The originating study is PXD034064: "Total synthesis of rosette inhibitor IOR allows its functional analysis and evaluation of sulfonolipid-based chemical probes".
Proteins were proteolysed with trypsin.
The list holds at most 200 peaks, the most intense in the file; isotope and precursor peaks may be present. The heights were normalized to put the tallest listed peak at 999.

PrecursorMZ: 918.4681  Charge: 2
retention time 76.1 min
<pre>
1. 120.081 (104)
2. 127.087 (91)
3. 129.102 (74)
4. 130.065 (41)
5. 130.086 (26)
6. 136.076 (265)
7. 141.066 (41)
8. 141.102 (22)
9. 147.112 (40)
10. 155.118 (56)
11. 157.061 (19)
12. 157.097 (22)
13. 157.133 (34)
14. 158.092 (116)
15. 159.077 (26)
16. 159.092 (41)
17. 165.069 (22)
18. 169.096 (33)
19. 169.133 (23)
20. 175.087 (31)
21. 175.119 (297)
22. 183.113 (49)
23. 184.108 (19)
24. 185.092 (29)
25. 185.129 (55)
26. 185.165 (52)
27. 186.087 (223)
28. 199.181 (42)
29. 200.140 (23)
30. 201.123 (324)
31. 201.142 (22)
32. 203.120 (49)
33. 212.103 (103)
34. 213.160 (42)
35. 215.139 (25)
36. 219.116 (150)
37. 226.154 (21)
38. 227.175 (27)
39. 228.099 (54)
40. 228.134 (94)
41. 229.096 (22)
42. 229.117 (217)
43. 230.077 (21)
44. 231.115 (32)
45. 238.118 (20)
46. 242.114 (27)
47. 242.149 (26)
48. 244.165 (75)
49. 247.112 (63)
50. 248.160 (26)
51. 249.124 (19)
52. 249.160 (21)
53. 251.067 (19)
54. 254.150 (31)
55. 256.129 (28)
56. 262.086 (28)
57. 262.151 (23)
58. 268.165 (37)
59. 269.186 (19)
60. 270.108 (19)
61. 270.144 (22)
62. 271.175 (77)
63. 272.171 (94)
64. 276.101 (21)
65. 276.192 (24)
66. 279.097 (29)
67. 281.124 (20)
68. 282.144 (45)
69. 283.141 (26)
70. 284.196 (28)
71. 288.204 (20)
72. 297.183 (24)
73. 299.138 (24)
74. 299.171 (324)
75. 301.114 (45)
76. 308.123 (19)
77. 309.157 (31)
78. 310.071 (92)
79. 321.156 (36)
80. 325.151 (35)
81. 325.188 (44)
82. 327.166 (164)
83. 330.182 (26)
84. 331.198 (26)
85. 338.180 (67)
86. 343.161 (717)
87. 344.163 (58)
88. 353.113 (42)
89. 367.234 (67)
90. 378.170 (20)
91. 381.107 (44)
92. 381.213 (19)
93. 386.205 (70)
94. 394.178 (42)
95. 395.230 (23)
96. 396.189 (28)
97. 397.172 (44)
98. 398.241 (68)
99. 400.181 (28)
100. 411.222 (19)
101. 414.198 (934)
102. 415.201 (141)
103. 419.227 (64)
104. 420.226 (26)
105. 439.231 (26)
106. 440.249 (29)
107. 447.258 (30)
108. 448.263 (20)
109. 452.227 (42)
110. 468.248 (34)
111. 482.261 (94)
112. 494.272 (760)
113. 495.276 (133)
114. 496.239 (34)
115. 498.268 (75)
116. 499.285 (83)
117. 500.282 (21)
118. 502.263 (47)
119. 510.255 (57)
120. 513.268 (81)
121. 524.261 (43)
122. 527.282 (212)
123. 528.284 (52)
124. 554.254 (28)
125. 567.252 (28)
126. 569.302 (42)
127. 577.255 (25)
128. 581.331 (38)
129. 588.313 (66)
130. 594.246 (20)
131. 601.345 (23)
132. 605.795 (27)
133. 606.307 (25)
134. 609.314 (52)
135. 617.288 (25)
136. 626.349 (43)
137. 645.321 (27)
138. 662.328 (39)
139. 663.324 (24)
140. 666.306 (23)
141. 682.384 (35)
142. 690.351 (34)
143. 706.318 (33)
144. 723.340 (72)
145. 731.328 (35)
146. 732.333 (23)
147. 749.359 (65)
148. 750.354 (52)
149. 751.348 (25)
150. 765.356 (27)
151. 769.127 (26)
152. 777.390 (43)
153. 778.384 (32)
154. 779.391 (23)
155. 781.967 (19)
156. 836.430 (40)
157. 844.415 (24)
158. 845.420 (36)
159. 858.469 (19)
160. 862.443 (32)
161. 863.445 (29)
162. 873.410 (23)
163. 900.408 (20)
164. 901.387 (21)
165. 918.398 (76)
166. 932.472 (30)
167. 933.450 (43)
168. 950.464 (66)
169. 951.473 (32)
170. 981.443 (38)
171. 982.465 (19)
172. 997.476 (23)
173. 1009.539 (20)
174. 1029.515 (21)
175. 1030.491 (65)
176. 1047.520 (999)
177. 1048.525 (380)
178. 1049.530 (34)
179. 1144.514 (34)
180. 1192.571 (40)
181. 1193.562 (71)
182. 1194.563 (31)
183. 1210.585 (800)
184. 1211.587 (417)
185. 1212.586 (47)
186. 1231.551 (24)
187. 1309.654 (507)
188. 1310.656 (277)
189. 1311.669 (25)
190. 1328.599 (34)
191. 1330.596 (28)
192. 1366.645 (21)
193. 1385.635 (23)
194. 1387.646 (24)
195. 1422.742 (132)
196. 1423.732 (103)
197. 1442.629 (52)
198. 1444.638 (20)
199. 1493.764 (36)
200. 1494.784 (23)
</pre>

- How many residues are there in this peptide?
  16 amino acid residues.

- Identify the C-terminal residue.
  Arginine, i.e. R.

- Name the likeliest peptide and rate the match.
  DINALVYPNINDGVYR, probability 99%

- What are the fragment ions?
  129.102,internal GV-CO
136.076,imm(Y)
157.097,internal GV
157.133,internal AL-CO
158.092,y1-NH3
175.119,y1
184.108,internal PN-CO
185.129,internal AL
185.165,internal LV-CO
186.087,internal NA
200.140,internal IN-CO
201.123,a2
212.103,internal PN
213.160,internal LV
228.134,internal IN
229.117,b2
230.077,internal ND
284.196,internal ALV
299.171,internal INA
321.156,y2-NH3
325.151,b3-H2O
325.188,internal PNI
338.180,y2
343.161,b3
344.163,b3 M+1
386.205,a4
396.189,b4-H2O
397.172,b4-NH3
398.241,internal NALV
400.181,internal INDG
414.198,b4
415.201,b4 M+1
439.231,internal PNIN
447.258,internal ALVY
494.272,y4
495.276,y4 M+1
499.285,a5
510.255,b5-NH3
524.261,y9 2+
527.282,b5
528.284,b5 M+1
554.254,internal PNIND
605.795,y10 2+
626.349,b6
706.318,y6-NH3
723.340,y6
836.430,y7
933.450,y8-NH3
950.464,y8
951.473,y8 M+1
1029.515,y9-H2O
1030.491,y9-NH3
1047.520,y9
1048.525,y9 M+1
1049.530,y9 M+2
1192.571,y10-H2O
1193.562,y10-NH3
1194.563,y10-NH3 M+1
1210.585,y10
1211.587,y10 M+1
1212.586,y10 M+2
1309.654,y11
1310.656,y11 M+1
1311.669,y11 M+2
1422.742,y12
1493.764,y13

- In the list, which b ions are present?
  b2, b3, b4, b5 and b6.

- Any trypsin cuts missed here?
  None.

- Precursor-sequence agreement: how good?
  We calculate m/z 918.4680, so the error is +0.2 ppm.

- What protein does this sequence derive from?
  Glutathione S-transferase domain-containing protein (PTSG_05088, F2UAH7, Salpingoeca rosetta), residues 248 to 263.